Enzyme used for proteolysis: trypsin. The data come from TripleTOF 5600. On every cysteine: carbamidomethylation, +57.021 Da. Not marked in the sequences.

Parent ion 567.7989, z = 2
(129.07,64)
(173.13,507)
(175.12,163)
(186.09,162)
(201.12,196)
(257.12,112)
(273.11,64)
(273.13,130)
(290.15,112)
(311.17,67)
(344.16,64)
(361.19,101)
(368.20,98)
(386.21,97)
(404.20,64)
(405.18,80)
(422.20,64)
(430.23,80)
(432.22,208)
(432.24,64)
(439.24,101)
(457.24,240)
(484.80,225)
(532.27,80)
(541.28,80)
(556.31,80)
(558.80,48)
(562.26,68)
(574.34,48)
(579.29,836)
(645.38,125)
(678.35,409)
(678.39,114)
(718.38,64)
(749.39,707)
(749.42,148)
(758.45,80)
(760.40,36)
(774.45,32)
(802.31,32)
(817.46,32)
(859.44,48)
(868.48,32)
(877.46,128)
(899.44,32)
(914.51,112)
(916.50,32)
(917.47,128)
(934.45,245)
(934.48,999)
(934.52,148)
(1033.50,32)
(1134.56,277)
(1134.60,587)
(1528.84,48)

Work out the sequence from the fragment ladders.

The precursor, m/z 567.7989 with charge state 2+, has neutral mass 1133.583 Da.

y ladder (C-terminus first), start = water + proton (19.018):
y1 175.12: +156.10 = R
y2 290.15: +115.03 = D
y3 361.19: +71.04 = A
y4 432.22: +71.03 = A
y5 579.29: +147.07 = F
y6 678.35: +99.06 = V
y7 749.39: +71.04 = A
y8 877.46: +128.07 = Q
y9 934.48: +57.02 = G
Spacing between the final y ion and MH+: 200.11 = a mass that would fit L/I + S, or T + V

b series, reading in from the N-terminus, initial value a proton (1.007):
b2 201.12: +200.11 = a mass that would fit L/I + S, or T + V
b? 457.24: +256.12 = perhaps Q + Q
b? 556.31: +99.07 = V

So far the sequence reads <200.11>GQAVFAADR, with masses in place of the unread parts.

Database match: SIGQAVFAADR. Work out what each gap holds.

200.11 Da is SI, whose residues add up to 200.116.
The whole peptide comes to 1133.583 Da, against 1133.583 measured.

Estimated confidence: confident, 99%
Fragment matches: 173.13: a2, 175.12: y1, 201.12: b2, 257.12: int(GQA), 273.13: y2-17, 290.15: y2, 344.16: y3-17, 361.19: y3, 368.20: b4-18, 430.23: y8-18^2, 432.22: y4, 439.24: y8^2, 457.24: b5, 556.31: b6, 558.80: prec-18^2, 562.26: y5-17, 579.29: y5, 678.35: y6, 749.39: y7, 859.44: y8-18, 877.46: y8, 917.47: y9-17, 934.48: y9, 1134.60: prec